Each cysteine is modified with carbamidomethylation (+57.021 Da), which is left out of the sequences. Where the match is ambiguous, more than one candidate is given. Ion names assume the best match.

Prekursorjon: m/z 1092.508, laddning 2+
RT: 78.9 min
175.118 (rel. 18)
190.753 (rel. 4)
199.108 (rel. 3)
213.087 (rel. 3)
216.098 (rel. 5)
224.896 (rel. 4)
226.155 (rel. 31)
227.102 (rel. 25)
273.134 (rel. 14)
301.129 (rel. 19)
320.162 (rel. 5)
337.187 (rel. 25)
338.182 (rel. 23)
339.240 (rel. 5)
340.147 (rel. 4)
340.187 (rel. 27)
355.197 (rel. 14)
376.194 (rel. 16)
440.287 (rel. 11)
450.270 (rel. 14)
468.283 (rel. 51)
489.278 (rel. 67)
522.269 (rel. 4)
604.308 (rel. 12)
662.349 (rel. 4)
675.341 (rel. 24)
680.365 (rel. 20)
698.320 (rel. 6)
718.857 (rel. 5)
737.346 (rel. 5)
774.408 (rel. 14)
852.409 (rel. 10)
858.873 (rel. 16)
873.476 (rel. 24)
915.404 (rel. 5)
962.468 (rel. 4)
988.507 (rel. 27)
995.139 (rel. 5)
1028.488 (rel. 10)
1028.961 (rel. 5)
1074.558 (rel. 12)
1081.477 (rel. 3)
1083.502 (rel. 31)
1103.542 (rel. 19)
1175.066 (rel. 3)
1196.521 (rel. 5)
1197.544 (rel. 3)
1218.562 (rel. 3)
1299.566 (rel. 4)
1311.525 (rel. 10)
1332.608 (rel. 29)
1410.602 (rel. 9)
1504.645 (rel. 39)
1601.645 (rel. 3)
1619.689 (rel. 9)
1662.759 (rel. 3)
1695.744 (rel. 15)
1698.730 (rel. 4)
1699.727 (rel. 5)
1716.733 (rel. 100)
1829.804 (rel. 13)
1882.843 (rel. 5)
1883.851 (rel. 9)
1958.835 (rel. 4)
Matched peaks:
y16	1716.73
y4	489.28
b4	468.28
y14	1504.65
precursor-H2O(2+)	1083.50
b2	226.16
y12	1332.61
y9	988.51
internal PEL	340.19
internal PE	227.10
b3-H2O	337.19
y8	873.48
y6	675.34
b6	680.37
y10	1103.54
y1	175.12
y16(2+)	858.87
y3	376.19
b16	1695.74
b4-H2O	450.27
b3	355.20
y7	774.41
y17	1829.80
y5	604.31
a4	440.29
b8	852.41
b12	1311.53
y15	1619.69
b13	1410.60
b11	1196.52
y17(2+)	915.40
y16-NH3	1699.73
b6-H2O	662.35
y18	1958.84
y16-H2O	1698.73
internal PD	213.09
y11	1218.56
internal PE-CO	199.11
y15-H2O	1601.65
b10	1081.48
Hits:
  KPELPDGDNDDDVVADISNR | confident
PTMs: none; Calculated monoisotopic mass: 2182.9978 Da; Explained intensity: 82%; Bonds covered: 16 of 19; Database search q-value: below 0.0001; Precursor neutral mass: 2183.001 Da; Residues whose order the peaks leave open: K1-P2, G7-D8, S18-N19

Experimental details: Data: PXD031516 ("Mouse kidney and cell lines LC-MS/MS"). Sample: Mus musculus. Recorded for this sample: genotype: wild type. Cleavage enzyme: trypsin. Fragmentation: HCD.